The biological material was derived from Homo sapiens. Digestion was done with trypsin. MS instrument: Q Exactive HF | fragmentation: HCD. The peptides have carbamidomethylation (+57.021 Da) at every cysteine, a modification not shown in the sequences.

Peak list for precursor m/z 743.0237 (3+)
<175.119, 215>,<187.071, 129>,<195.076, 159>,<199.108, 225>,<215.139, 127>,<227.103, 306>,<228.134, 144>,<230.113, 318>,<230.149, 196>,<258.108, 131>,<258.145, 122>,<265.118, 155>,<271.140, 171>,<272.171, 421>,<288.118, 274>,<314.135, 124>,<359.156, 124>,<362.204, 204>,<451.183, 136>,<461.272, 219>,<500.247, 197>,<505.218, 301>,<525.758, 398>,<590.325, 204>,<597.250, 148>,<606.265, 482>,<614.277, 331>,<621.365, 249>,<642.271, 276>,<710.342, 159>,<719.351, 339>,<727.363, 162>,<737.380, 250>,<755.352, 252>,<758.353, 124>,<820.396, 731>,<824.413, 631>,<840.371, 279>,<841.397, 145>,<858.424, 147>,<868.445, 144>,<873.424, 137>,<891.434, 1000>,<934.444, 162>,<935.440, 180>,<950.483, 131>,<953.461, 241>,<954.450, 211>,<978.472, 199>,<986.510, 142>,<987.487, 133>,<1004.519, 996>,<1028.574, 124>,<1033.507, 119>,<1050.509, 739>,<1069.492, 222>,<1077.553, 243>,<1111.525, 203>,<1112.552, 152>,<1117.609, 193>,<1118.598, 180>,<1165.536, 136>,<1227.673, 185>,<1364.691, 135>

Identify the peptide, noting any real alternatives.
ADAENLIYTADPESFEVNTK (90%)

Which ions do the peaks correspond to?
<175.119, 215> ?,<187.071, 129> b2+,<195.076, 159> ?,<199.108, 225> ?,<215.139, 127> ?,<227.103, 306> ?,<228.134, 144> ?,<230.113, 318> a3+,<230.149, 196> y2-H2O+,<258.108, 131> b3+,<258.145, 122> ?,<265.118, 155> ?,<271.140, 171> ?,<272.171, 421> ?,<288.118, 274> internal TAD,<314.135, 124> internal PES,<359.156, 124> ?,<362.204, 204> y3+,<451.183, 136> internal YTAD,<461.272, 219> y4+,<500.247, 197> ?,<505.218, 301> ?,<525.758, 398> y9++,<590.325, 204> ?,<597.250, 148> b6-NH3+,<606.265, 482> ?,<614.277, 331> b6+,<621.365, 249> ?,<642.271, 276> ?,<710.342, 159> b7-NH3+,<719.351, 339> ?,<727.363, 162> b7+,<737.380, 250> y6+,<755.352, 252> ?,<758.353, 124> ?,<820.396, 731> ?,<824.413, 631> y7+,<840.371, 279> ?,<841.397, 145> ?,<858.424, 147> ?,<868.445, 144> ?,<873.424, 137> ?,<891.434, 1000> ?,<934.444, 162> ?,<935.440, 180> y8-H2O+,<950.483, 131> ?,<953.461, 241> y8+,<954.450, 211> ?,<978.472, 199> ?,<986.510, 142> ?,<987.487, 133> ?,<1004.519, 996> ?,<1028.574, 124> ?,<1033.507, 119> ?,<1050.509, 739> y9+,<1069.492, 222> y19-H2O++,<1077.553, 243> ?,<1111.525, 203> ?,<1112.552, 152> ?,<1117.609, 193> ?,<1118.598, 180> ?,<1165.536, 136> y10+,<1227.673, 185> ?,<1364.691, 135> ?

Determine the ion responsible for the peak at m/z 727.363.
m/z 727.363: b7+, the first 7 residues (ADAENLI), charge 1+.